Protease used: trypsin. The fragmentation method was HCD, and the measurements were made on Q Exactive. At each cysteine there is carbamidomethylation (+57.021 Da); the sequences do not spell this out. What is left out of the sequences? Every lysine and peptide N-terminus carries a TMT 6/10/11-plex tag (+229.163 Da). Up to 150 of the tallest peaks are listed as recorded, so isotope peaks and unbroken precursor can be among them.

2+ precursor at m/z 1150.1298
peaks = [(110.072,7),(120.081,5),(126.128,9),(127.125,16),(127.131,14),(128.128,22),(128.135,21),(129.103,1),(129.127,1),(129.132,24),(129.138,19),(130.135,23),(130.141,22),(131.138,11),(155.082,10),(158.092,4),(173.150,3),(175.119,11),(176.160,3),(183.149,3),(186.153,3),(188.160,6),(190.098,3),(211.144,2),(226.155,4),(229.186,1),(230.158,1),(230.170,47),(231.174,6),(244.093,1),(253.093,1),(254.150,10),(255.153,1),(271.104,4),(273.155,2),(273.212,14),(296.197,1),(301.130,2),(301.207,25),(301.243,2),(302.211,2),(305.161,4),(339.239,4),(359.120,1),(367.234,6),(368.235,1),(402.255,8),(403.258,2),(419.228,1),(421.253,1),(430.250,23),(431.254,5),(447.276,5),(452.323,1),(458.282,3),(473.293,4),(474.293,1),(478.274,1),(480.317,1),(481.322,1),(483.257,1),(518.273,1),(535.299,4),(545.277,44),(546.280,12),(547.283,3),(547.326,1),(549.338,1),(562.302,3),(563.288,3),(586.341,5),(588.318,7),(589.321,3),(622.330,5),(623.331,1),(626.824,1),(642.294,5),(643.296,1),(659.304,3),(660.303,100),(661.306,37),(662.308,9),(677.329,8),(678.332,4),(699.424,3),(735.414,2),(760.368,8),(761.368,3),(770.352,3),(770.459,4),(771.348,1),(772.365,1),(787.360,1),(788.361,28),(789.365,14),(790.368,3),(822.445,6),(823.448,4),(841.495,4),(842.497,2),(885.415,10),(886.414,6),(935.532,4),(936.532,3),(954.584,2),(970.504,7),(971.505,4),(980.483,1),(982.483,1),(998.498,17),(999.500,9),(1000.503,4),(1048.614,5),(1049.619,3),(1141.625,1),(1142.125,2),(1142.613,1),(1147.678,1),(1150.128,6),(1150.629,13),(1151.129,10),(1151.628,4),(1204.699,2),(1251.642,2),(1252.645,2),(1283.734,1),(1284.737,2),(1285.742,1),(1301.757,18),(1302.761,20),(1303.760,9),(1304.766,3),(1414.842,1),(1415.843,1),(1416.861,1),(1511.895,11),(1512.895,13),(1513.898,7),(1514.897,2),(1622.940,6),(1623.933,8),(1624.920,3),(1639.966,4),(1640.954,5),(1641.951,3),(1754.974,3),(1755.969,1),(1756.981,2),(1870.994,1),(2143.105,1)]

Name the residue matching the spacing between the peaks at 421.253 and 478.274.
The distance between the peaks is 57.021, which fits the residue mass of glycine (G), 57.021.

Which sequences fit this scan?
1) AEDDQPLPGVLLSLSGGVFR (very strong, 99%)

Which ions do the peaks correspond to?
175.119: y1; 421.253: y3; 478.274: y4; 535.299: y5; 622.330: y6; 735.414: y7; 822.445: y8; 935.532: y9; 1048.614: y10; 1147.678: y11; 1204.699: y12; 1301.757: y13; 1414.842: y14; 1511.895: y15; 1639.966: y16; 1754.974: y17; 301.207: b1; 430.250: b2; 545.277: b3; 660.303: b4; 788.361: b5; 885.415: b6; 998.498: b7; 1251.642: b10; 158.092: y1-NH3; 305.161: y2-NH3; 518.273: y5-NH3; 1284.737: y13-NH3; 1622.940: y16-NH3; 642.294: b4-H2O; 770.352: b5-H2O; 980.483: b7-H2O; 273.212: a1; 402.255: a2; 760.368: a5; 970.504: a7; 1141.625: precursor-NH3++; 1150.128: precursor++; 155.082: internal-PG; 183.149: internal-PL-CO; 211.144: internal-PL; 244.093: internal-DQ; 254.150: internal-PGV; 359.120: internal-DDQ; 367.234: internal-LPGV; 480.317: internal-PGVLL; 120.081: imm. F; 230.170: whole tag; 126.128: reporter; 127.125: reporter; 127.131: reporter; 128.128: reporter; 128.135: reporter; 129.127: reporter; 129.132: reporter; 129.138: reporter; 130.135: reporter; 130.141: reporter; 131.138: reporter; 231.174: whole tag isotope; 255.153: internal-PGV isotope; 302.211: b1 isotope; 368.235: internal-LPGV isotope; 403.258: a2 isotope; 431.254: b2 isotope; 546.280: b3 isotope; 547.283: b3 2nd isotope; 623.331: y6 isotope; 643.296: b4-H2O isotope; 661.306: b4 isotope; 662.308: b4 2nd isotope; 761.368: a5 isotope; 771.348: b5-H2O isotope; 789.365: b5 isotope; 790.368: b5 2nd isotope; 823.448: y8 isotope; 886.414: b6 isotope; 936.532: y9 isotope; 971.505: a7 isotope; 999.500: b7 isotope; 1000.503: b7 2nd isotope; 1049.619: y10 isotope; 1142.125: precursor-NH3++ isotope; 1150.629: precursor++ isotope; 1151.129: precursor++ 2nd isotope; 1151.628: precursor++ 3rd isotope; 1252.645: b10 isotope; 1285.742: y13-NH3 isotope; 1302.761: y13 isotope; 1303.760: y13 2nd isotope; 1304.766: y13 3rd isotope; 1415.843: y14 isotope; 1512.895: y15 isotope; 1513.898: y15 2nd isotope; 1514.897: y15 3rd isotope; 1623.933: y16-NH3 isotope; 1755.969: y17 isotope

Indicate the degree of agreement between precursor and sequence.
Theoretical m/z 1150.1284; mass error +1.2 ppm.

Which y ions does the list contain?
y1, y3, y4, y5, y6, y7, y8, y9, y10, y11, y12, y13, y14, y15, y16 and y17.

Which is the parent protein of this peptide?
BOS complex subunit NOMO1 (Nomo1, Q6GQT9), residues 876 to 895.

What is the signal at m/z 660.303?
The ion at m/z 660.303 is b4, corresponding to the first 4 residues (AEDD), charge 1+.